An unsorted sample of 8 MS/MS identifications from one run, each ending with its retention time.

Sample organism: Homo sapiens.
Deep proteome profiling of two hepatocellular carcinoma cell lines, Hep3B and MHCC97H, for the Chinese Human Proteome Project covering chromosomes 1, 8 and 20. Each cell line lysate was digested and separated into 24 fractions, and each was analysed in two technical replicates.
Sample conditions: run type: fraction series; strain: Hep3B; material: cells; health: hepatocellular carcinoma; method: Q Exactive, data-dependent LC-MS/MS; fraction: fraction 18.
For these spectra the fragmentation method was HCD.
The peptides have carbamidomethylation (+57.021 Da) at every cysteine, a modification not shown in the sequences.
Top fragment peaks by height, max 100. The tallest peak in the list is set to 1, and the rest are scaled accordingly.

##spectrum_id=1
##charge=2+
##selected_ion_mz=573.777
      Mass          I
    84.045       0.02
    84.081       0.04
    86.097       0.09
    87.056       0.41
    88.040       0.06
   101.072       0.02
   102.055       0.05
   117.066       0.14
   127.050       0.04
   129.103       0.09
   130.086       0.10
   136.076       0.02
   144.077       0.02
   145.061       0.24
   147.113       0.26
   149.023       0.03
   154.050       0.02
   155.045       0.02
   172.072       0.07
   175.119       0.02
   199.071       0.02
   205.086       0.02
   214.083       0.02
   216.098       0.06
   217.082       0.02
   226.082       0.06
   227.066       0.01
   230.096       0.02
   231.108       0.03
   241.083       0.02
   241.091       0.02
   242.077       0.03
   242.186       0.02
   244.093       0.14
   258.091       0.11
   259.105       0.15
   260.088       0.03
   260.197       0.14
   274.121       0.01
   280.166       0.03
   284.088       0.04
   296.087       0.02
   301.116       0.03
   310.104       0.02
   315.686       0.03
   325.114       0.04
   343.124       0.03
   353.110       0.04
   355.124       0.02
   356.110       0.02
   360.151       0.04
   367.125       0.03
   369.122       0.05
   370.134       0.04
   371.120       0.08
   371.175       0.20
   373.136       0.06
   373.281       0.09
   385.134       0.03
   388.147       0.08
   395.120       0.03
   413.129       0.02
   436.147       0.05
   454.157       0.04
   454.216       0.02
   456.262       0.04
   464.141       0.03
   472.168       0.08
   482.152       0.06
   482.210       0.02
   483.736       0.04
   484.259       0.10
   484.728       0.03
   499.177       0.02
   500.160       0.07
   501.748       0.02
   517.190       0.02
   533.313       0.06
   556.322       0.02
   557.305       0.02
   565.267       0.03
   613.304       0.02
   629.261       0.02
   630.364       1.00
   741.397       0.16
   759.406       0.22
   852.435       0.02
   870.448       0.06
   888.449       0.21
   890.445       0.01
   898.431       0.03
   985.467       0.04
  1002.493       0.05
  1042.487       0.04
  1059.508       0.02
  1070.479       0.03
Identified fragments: immonium E-H2O 84.045 | immonium K-NH3 84.081 | immonium L/I 86.097 | immonium N 87.056 | immonium E 102.055 | a2 117.066 | b2-H2O 127.050 | y1-H2O 129.103 | y1-NH3 130.086 | GN-CO internal 144.077 | b2 145.061 | y1 147.113 | GN internal 172.072 | NE-CO internal 216.098 | NE-H2O internal 226.082 | PC-CO internal 230.096 | a3 231.108 | b3-H2O 241.091 | b3-NH3 242.077 | y2-H2O 242.186 | NE internal 244.093 | PC internal 258.091 | b3 259.105 | y2 260.197 | CL internal 274.121 | GNE internal 301.116 | y5++ 315.686 | NEE-H2O internal 355.124 | a4 360.151 | b4-H2O 370.134 | b4-NH3 371.120 | PCL internal 371.175 | NEE internal 373.136 | y3 373.281 | b4 388.147 | PCLL internal 484.259 | b5-H2O 499.177 | b5-NH3 500.160 | y8++ 501.748 | b5 517.190 | y4 533.313 | prec-NH3++ 565.267 | y5 630.364 | y6-H2O 741.397 | y6 759.406 | y7 888.449 | y8-NH3 985.467 | y8 1002.493 | y9-NH3 1042.487 | y9 1059.508
First choice: SGNEEPCLLK [99%]
Eluted at 20.0 min

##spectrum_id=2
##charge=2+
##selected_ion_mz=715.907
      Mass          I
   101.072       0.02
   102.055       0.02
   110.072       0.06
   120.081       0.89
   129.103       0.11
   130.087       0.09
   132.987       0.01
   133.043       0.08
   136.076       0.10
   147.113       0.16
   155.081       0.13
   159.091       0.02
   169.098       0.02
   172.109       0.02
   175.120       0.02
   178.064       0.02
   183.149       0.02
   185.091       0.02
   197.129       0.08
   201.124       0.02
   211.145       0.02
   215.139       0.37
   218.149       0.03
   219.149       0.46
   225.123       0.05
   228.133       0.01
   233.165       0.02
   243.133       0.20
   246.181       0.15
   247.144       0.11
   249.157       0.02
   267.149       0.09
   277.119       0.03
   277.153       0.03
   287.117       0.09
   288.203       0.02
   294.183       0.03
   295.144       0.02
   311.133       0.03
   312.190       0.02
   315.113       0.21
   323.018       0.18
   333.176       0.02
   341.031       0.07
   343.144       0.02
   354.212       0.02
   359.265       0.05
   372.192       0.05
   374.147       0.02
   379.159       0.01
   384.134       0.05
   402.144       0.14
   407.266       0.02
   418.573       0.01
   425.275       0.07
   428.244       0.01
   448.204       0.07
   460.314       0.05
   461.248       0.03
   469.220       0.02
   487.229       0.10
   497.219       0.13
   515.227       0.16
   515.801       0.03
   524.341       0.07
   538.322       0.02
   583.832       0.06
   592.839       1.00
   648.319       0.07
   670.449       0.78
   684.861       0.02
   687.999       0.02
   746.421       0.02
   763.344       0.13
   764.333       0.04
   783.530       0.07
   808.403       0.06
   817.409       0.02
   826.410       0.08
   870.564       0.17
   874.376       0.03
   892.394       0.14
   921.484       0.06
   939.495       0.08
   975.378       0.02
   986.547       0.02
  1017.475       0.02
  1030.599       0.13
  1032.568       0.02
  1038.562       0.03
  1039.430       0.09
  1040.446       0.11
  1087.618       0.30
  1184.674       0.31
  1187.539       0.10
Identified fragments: immonium F 120.081 | y1-H2O 129.103 | y1-NH3 130.087 | immonium C(cam) 133.043 | y1 147.113 | PG internal 155.081 | IP-CO internal 183.149 | VP internal 197.129 | SI internal 201.124 | IP internal 211.145 | LT internal 215.139 | a2 219.149 | y2 246.181 | b2 247.144 | PLT-H2O internal 294.183 | PLT internal 312.190 | PGC internal 315.113 | y3 359.265 | PGCS internal 402.144 | IPLT internal 425.275 | y4 460.314 | PGCSI internal 515.227 | y9++ 515.801 | PLTIV internal 524.341 | y11-H2O++ 583.832 | y11++ 592.839 | y6 670.449 | y7 783.530 | y8 870.564 | y9 1030.599 | y10 1087.618 | y11 1184.674
First choice: FVPGCSIPLTIVK [99%]
Eluted at 37.6 min

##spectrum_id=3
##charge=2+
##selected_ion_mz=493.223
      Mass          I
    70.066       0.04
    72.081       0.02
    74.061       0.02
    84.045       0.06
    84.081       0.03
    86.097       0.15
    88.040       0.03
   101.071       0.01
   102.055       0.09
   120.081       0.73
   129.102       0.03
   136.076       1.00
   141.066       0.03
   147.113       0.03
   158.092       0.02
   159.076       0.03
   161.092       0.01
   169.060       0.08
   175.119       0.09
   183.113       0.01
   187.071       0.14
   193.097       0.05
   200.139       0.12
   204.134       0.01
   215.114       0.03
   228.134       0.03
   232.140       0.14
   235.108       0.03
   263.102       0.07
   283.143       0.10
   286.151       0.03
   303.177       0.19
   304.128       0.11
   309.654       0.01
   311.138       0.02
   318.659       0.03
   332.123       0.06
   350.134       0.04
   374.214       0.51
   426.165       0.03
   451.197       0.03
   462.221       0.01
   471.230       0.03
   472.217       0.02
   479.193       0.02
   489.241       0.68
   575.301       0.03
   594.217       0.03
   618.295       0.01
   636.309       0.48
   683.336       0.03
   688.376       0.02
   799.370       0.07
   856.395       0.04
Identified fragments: immonium E-H2O 84.045 | immonium D 88.040 | a1 102.055 | immonium F 120.081 | immonium Y 136.076 | y1-NH3 158.092 | a2 159.076 | b2-H2O 169.060 | y1 175.119 | b2 187.071 | y2-NH3 215.114 | y2 232.140 | FD-CO internal 235.108 | FD internal 263.102 | YF-CO internal 283.143 | y3-NH3 286.151 | y3 303.177 | y6-H2O++ 309.654 | YF internal 311.138 | y6++ 318.659 | b3-H2O 332.123 | b3 350.134 | y4 374.214 | YFD internal 426.165 | y5-H2O 471.230 | y5-NH3 472.217 | b4-H2O 479.193 | y5 489.241 | b5-H2O 594.217 | y6-H2O 618.295 | y6 636.309 | y7 799.370 | y8 856.395
First choice: EGYFDAAGR [99%]
Eluted at 20.3 min

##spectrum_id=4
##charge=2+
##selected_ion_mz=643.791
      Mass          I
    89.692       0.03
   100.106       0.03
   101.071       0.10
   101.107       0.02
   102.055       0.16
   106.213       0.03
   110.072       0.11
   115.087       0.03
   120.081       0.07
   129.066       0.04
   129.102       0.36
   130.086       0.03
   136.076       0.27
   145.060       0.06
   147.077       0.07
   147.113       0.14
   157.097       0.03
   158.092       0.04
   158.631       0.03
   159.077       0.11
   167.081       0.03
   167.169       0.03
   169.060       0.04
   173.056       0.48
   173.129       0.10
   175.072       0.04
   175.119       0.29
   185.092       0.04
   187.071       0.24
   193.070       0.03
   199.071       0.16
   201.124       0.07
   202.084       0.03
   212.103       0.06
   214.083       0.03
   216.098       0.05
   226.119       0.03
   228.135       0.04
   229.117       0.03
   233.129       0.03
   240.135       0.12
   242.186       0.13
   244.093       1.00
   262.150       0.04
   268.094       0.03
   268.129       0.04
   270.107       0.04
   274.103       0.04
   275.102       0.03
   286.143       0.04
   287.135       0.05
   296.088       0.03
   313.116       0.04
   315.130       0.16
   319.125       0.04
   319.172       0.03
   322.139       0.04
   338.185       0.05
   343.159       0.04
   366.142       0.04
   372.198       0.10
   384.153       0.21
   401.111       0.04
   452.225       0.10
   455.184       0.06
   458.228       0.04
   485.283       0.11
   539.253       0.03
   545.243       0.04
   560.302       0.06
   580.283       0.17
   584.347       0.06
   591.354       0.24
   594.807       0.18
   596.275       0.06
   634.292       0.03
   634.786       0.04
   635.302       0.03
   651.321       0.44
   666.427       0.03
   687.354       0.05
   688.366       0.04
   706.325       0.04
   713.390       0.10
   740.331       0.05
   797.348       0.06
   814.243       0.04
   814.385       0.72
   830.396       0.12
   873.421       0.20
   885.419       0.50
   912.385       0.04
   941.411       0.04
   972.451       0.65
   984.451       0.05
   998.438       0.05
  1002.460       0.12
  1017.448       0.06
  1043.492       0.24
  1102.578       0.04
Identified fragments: immonium Q 101.071 | GA internal 129.066 | immonium Y 136.076 | a2 145.060 | y1-NH3 158.092 | AS internal 159.077 | b2 173.056 | y1 175.119 | a3 216.098 | b3 244.093 | a4 287.135 | b4 315.130 | SAY internal 322.139 | y2 338.185 | b5-H2O 384.153 | y3 452.225 | b6-H2O 455.184 | y4 580.283 | y5-NH3 634.292 | prec-H2O++ 634.786 | y5 651.321 | y6 814.385 | y7 885.419 | y8 972.451 | y9 1043.492
First choice: DGAASAYAQNYR [99%]
Eluted at 16.5 min

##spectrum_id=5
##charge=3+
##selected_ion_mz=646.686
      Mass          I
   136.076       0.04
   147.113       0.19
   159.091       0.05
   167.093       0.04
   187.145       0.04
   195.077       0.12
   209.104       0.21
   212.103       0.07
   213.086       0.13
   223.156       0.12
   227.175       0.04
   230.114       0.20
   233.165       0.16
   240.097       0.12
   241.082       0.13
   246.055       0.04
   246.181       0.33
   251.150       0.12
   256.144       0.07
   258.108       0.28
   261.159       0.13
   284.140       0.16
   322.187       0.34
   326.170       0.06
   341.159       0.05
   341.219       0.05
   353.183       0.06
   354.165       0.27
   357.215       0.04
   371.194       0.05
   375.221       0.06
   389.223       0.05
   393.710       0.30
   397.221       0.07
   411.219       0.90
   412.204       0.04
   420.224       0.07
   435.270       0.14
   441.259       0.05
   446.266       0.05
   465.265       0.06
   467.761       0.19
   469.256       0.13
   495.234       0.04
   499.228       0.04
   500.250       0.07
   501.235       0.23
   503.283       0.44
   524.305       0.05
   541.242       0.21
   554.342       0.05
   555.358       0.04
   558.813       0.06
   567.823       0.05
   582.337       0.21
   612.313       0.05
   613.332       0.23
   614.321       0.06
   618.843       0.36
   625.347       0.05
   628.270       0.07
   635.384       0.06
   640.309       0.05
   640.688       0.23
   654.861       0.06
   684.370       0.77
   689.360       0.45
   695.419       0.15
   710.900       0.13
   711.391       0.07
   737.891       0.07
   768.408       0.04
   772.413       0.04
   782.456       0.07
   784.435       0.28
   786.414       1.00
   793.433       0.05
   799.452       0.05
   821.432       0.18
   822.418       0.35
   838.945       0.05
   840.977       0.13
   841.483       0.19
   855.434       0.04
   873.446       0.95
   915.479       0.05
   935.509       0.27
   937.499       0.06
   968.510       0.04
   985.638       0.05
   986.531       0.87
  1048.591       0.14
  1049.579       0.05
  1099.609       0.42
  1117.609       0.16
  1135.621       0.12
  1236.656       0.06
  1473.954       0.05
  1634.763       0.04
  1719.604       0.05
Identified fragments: y1 147.113 | immonium W 159.091 | AH internal 209.104 | HI-CO internal 223.156 | IL internal 227.175 | a2 230.114 | LF-CO internal 233.165 | b2-H2O 240.097 | b2-NH3 241.082 | y2 246.181 | HI internal 251.150 | PW-CO internal 256.144 | b2 258.108 | LF internal 261.159 | PW internal 284.140 | LAH internal 322.187 | PWG internal 341.159 | b3-H2O 353.183 | b3-NH3 354.165 | y3-H2O 357.215 | b3 371.194 | y3 375.221 | y7++ 393.710 | b7-H2O++ 411.219 | b7++ 420.224 | LAHI internal 435.270 | y4 446.266 | b8-H2O++ 467.761 | FLAH internal 469.256 | b4-H2O 500.250 | b4-NH3 501.235 | y5 503.283 | b9-H2O++ 524.305 | PWGAE internal 541.242 | b10-H2O++ 567.823 | b5-H2O 613.332 | b5-NH3 614.321 | y11++ 618.843 | b11++ 625.347 | PWGAEV internal 640.309 | prec-H2O+++ 640.688 | b6-H2O 684.370 | y6 689.360 | y13++ 710.900 | b13-H2O++ 737.891 | y7-H2O 768.408 | y14++ 784.435 | y7 786.414 | b7-H2O 821.432 | b7-NH3 822.418 | y15++ 840.977 | y15++ 13C 841.483 | y8-H2O 855.434 | y8 873.446 | y9-H2O 968.510 | y9 986.531 | b9-NH3 1048.591 | y10 1099.609 | b10-NH3 1135.621
First choice: QELFLAHILSPWGAEVK [99%]
Eluted at 49.1 min

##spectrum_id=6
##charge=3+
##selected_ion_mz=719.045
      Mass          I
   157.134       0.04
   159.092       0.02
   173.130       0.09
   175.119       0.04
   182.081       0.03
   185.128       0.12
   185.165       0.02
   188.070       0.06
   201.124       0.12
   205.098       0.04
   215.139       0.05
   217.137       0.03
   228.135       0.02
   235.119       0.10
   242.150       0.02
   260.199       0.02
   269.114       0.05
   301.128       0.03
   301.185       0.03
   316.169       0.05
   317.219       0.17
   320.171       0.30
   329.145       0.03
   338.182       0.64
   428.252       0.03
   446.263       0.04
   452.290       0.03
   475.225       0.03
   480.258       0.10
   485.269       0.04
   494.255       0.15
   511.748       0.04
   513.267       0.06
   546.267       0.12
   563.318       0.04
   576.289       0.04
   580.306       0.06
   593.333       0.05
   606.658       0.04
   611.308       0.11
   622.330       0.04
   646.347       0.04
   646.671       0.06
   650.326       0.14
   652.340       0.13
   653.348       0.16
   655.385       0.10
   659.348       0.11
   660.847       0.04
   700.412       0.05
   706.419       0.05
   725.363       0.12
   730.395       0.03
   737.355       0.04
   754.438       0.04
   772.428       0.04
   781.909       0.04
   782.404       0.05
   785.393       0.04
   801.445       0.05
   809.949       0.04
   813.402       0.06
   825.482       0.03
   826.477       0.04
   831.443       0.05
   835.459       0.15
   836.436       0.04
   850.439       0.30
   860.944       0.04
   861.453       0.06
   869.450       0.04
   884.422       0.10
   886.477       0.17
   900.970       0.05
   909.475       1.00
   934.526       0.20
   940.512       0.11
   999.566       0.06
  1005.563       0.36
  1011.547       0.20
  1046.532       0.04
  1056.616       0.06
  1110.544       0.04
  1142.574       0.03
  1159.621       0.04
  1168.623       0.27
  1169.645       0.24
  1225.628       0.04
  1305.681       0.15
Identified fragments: AL-CO internal 157.134 | a2 173.130 | AL internal 185.128 | b2 201.124 | HP internal 235.119 | y2 260.199 | HY internal 301.128 | y3 317.219 | b3-H2O 320.171 | PGSS internal 329.145 | b3 338.182 | y4-H2O 428.252 | y4 446.263 | b10++ 494.255 | PGSSAL internal 513.267 | y5 593.333 | y17+++ 606.658 | b12++ 611.308 | y18+++ 652.340 | y11++ 653.348 | b13++ 660.847 | y6 706.419 | b14++ 725.363 | b8 737.355 | b15++ 781.909 | b15++ 13C 782.404 | y7 835.459 | b9 850.439 | y16++ 860.944 | y16++ 13C 861.453 | y17-NH3++ 900.970 | y17++ 909.475 | y8 934.526 | y9 1005.563 | y10 1168.623 | y11 1305.681
First choice: SLHPGSSALHYAVELFEGLK [99%]
Eluted at 48.1 min

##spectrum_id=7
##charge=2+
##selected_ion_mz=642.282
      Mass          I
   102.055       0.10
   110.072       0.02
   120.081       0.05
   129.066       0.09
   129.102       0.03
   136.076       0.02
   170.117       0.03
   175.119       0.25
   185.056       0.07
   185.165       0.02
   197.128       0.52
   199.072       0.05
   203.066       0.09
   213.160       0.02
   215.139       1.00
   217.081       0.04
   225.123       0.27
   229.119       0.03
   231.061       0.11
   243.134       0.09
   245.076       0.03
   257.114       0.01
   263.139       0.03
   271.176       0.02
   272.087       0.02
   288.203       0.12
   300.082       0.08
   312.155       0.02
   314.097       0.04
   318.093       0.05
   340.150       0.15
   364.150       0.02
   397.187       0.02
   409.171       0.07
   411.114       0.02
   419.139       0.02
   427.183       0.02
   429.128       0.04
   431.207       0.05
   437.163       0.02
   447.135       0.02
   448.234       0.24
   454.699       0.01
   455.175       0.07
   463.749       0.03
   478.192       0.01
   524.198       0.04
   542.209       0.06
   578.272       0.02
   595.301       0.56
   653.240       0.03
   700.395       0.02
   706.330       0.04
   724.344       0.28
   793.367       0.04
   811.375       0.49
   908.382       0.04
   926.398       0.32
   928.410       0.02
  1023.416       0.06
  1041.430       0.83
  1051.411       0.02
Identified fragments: a1 102.055 | immonium F 120.081 | y1 175.119 | DS-H2O internal 185.056 | SE-H2O internal 199.072 | DS internal 203.066 | a2 215.139 | SE internal 217.081 | b2-H2O 225.123 | ID internal 229.119 | DD internal 231.061 | b2 243.134 | y2-NH3 271.176 | y2 288.203 | DDS-H2O internal 300.082 | DDS internal 318.093 | b3-H2O 340.150 | SEF internal 364.150 | y6-H2O++ 397.187 | y3-NH3 431.207 | DDSE internal 447.135 | y3 448.234 | y7-H2O++ 454.699 | b4-H2O 455.175 | b5-H2O 542.209 | y4-NH3 578.272 | y4 595.301 | y5-H2O 706.330 | y5 724.344 | y6-H2O 793.367 | y6 811.375 | y7 926.398 | y8-H2O 1023.416 | y8 1041.430
First choice: EIDDSEFCIR [99%]
Eluted at 29.8 min

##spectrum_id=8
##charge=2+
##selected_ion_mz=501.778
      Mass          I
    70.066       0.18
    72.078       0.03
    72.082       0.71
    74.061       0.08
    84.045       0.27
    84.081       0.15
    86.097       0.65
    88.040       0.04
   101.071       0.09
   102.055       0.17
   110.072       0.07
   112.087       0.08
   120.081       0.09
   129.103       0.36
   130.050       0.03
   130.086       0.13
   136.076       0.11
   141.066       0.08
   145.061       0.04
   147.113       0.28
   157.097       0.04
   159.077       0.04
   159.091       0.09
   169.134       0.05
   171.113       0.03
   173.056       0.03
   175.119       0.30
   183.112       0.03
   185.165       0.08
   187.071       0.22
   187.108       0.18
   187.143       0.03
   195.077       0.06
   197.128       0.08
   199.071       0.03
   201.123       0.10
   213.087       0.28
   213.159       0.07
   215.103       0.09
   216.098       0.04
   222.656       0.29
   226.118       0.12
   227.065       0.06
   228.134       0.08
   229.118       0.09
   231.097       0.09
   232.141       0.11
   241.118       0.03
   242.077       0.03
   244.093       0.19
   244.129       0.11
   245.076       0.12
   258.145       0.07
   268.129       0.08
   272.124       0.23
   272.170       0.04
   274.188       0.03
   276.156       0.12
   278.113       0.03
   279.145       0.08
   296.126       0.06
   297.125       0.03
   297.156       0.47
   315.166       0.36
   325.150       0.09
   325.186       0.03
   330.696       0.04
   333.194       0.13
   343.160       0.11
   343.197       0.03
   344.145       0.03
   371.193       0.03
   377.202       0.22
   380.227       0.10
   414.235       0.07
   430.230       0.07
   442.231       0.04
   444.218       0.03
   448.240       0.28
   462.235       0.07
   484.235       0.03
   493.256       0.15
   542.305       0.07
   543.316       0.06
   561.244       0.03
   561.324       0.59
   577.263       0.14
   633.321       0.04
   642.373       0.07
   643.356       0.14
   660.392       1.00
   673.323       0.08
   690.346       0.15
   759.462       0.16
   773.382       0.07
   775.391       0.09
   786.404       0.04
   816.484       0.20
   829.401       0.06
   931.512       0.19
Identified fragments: immonium V 72.082 | immonium T 74.061 | immonium E-H2O 84.045 | immonium K-NH3 84.081 | immonium L/I 86.097 | immonium E 102.055 | y1-H2O 129.103 | y1-NH3 130.086 | N[Deamidated]G-CO internal 145.061 | y1 147.113 | GV internal 157.097 | a2 159.077 | N[Deamidated]G internal 173.056 | VL-CO internal 185.165 | b2 187.071 | TE-H2O internal 213.087 | VL internal 213.159 | a3 216.098 | b3-NH3 227.065 | TE internal 231.097 | b3 244.093 | y2-H2O 258.145 | N[Deamidated]GV internal 272.124 | y2 276.156 | a4 315.166 | b4-H2O 325.150 | y6++ 330.696 | b4 343.160 | N[Deamidated]GVV internal 371.193 | y3 377.202 | a5 414.235 | y4-H2O 430.230 | b5 442.231 | y4 448.240 | y5-H2O 543.316 | y5 561.324 | y6 660.392 | y7 759.462 | y8 816.484 | y9 931.512
First choice: AN[Deamidated]GVVLATEK [99%]
Eluted at 17.1 min